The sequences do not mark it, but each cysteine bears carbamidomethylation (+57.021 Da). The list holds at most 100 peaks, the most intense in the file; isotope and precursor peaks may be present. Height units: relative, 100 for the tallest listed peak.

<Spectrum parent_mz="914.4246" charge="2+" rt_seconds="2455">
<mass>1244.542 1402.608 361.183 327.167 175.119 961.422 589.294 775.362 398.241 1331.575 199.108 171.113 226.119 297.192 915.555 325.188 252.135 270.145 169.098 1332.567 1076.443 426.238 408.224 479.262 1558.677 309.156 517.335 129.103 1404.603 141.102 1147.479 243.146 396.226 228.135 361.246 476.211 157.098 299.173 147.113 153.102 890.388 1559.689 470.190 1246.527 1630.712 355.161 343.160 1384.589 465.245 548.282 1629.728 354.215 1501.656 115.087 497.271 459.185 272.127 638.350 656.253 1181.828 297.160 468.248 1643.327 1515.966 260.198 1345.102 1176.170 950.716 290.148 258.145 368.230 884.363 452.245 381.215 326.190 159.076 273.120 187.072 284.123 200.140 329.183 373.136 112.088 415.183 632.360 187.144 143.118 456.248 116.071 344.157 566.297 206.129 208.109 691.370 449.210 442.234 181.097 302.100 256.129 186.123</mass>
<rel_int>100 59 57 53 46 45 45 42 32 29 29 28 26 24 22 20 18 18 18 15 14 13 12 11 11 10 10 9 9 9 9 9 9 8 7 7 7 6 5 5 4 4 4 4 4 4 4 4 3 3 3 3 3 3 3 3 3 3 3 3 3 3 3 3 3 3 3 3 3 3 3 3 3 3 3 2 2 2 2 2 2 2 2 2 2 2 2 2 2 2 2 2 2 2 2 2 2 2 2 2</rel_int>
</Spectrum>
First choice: TPAGVASPADADADLDADR
Estimated probability: 99%
PTMs: none
Elemental formula: C74H118N22O32
Precursor error: +3.5 ppm
Matched intensity: 79%
Order not shown by the fragments: T1-P2, A13-D14
Peaks accounted for: y12 (1244.542), y14 (1402.608), y3 (361.183), b4 (327.167), y1 (175.119), y9 (961.422), y5 (589.294), y7 (775.362), a5 (398.241), y13 (1331.575), b2 (199.108), a2 (171.113), int(PAG) (226.119), int(PAGV) (325.188), b3-18 (252.135), b3 (270.145), int(PA) (169.098), y10 (1076.443), b5 (426.238), b5-18 (408.224), b6-18 (479.262), b4-18 (309.156), int(GV-28) (129.103), int(PA-28) (141.102), y11 (1147.479), int(PAGVA) (396.226), int(AGV) (228.135), y4 (476.211), int(GV) (157.098), a4 (299.173), y8 (890.388), int(PADAD) (470.190), int(PADA) (355.161), y14-18 (1384.589), y17 (1629.728), b6 (497.271), y4-17 (459.185), y2 (290.148), int(VAS) (258.145), int(PAGV) M+1 (326.190), int(AS) (159.076), y2-17 (273.120), int(AD) (187.072), int(PAD) (284.123), int(ADAD) (373.136), imm. R-17 (112.088), int(DADL) (415.183), y3-17 (344.157), b7-18 (566.297), b2-18 (181.097), int(DAD) (302.100), int(ASP) (256.129)

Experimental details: Sample details: material: cell pellet. Proteins were cut into peptides with trypsin. The experiment used Q Exactive as its mass spectrometer.